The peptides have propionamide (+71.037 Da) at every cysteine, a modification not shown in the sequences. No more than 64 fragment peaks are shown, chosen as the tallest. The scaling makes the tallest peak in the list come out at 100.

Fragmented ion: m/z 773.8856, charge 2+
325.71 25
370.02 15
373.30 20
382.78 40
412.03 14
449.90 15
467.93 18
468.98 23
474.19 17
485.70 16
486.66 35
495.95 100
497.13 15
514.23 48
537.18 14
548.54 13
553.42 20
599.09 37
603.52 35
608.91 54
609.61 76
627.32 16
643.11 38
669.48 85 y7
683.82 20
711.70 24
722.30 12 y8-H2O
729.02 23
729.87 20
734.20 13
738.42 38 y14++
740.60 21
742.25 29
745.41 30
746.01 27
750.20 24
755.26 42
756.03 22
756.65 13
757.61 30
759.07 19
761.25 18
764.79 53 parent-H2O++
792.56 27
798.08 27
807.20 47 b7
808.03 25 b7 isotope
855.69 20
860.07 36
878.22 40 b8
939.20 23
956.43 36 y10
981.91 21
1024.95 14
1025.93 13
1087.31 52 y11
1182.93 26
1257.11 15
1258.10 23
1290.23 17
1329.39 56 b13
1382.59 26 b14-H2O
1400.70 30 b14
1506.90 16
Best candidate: ATCLMTDAPSPVAAK
Reliability: 0.99
Alternative assignments: -
Chemical formula: C65H111N17O22S2
Theoretical neutral mass: 1545.7531 Da
Bonds covered: 7 of 14
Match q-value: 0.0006
Source protein: Aspartate--tRNA(Asp/Asn) ligase (aspS, A0ABQ0EBP7)
Protein positions: 590-604
Organism: Desulfovibrio falkowii
Measured neutral mass: 1545.757 Da

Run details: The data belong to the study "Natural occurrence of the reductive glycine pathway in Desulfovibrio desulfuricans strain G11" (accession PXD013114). This sample is of Desulfovibrio falkowii origin. Sample details: strain: G11 (DSM 7057); material: cells; medium: heterotrophic (acetate/H2/CO2/sulphate); time: late exponential phase. Digest: trypsin. Fragment spectra were generated by CID and measured on LTQ Orbitrap. MS2 resolution: low (0.5 m/z tolerance).